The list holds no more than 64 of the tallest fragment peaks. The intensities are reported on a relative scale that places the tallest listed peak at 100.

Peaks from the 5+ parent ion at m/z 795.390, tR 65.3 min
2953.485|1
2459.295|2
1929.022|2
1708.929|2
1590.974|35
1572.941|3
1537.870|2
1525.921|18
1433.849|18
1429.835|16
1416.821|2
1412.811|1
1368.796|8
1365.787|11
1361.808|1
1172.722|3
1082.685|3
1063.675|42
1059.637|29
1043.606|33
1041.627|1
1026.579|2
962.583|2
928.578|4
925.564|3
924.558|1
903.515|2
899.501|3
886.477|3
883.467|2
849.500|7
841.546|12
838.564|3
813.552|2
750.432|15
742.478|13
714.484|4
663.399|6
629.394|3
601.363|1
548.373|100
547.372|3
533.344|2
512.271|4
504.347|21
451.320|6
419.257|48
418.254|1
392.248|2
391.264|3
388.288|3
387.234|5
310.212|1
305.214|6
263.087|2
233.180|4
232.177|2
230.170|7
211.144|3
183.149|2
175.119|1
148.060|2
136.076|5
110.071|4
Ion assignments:
| m/z | ion |
|---|---|
| 305.214 | intact tag |
| 136.076 | Y immonium |
| 110.071 | H immonium |
| 1082.685 | b4 |
| 838.564 | b2 |
| 1708.929 | b10 |
| 1537.870 | b8 |
| 148.060 | y1 |
| 263.087 | y2 |
| 1929.022 | b12-H2O |
| 2953.485 | b20 |
Ranking: {"[TMTpro]-TK[TMTpro]PFPWGDGNHTLFHNPHM[Oxidation]NPLPTGYEDE": 0.90}
Theoretical neutral mass: 3971.9187 Da
Share of listed intensity explained: 6%
Protein: Cytochrome c oxidase subunit 6A1, mitochondrial (Cox6a1, P10818)
Location: 83-111
Species: Rattus norvegicus

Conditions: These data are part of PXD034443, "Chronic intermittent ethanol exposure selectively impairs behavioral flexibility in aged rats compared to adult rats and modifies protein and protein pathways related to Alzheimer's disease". Sample source (organism): Rattus norvegicus. The enzyme used for digestion was trypsin. Instrument: Q Exactive HF.